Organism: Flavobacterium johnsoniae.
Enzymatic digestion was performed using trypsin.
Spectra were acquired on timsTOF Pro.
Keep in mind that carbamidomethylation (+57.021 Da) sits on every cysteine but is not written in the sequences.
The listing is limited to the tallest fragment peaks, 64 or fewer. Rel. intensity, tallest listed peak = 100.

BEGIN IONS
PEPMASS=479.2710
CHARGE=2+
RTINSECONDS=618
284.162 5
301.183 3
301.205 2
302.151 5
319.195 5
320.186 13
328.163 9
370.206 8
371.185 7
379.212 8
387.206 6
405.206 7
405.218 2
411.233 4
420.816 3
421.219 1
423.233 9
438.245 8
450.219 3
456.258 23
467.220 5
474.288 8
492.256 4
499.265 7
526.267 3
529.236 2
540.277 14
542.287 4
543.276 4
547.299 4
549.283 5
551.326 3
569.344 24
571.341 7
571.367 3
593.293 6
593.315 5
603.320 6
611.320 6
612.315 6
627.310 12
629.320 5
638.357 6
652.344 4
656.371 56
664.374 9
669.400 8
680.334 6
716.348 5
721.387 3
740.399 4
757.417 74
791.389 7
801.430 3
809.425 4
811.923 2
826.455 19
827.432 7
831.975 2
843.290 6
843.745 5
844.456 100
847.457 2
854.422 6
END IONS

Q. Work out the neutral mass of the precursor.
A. Mass (neutral) 956.527 Da, computed as (m/z − 1.00728) × 2.

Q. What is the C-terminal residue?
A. Lysine, written K.

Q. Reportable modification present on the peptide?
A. Modifications to report: none.

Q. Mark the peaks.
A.
319.20: y(3)+ +TAK
456.26: y(4)+ +H
569.34: y(5)+ +I
656.37: y(6)+ +S
757.42: y(7)+ +T
379.21: y(7)++
844.46: y(8)+ +S
740.40: b(7)+
301.18: y(3)-H2O+
438.25: y(4)-H2O+
551.33: y(5)-H2O+
638.36: y(6)-H2O+
370.21: y(7)-H2O++
826.46: y(8)-H2O+
827.43: y(8)-NH3+
284.16: b(3)-H2O+
423.23: internal-IHTA

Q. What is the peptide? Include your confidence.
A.
1. ISTSIHTAK [99%]

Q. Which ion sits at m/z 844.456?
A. That peak, m/z 844.456, is y(8)+: the last 8 residues (STSIHTAK), charge 1+.

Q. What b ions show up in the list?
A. b7.

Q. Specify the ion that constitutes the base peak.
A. For m/z 844.456, the assignment is y(8)+: the last 8 residues (STSIHTAK), charge 1+.